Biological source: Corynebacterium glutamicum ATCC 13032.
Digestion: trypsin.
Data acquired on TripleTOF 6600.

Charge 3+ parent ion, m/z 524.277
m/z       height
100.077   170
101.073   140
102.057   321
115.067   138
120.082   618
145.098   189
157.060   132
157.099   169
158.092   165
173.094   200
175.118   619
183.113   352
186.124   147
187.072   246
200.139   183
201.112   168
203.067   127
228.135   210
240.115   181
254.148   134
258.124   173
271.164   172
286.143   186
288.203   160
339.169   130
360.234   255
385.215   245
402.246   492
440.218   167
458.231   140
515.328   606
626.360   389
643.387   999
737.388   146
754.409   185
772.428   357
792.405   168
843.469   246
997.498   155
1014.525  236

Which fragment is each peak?
y1 (175.12), y2 (288.20), y3 (402.25), y4 (515.33), y5 (643.39), y6 (772.43), y7 (843.47), y9 (1014.53), b2 (173.09), b5 (458.23), y1-NH3 (158.09), y3-NH3 (385.22), y5-NH3 (626.36), y6-H2O (754.41), y9-NH3 (997.50), b3-H2O (254.15), b5-H2O (440.22), a2 (145.10), internal-GE (187.07), internal-IN-CO (200.14), internal-IN (228.14)

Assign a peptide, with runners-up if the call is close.
ATVGEVGNAEQINIR
Confidence in the match: confident

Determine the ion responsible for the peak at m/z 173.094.
m/z 173.094 corresponds to b2, i.e. the first 2 residues (AT), charge 1+.

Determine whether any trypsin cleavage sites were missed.
No missed sites.

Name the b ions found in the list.
b2 and b5.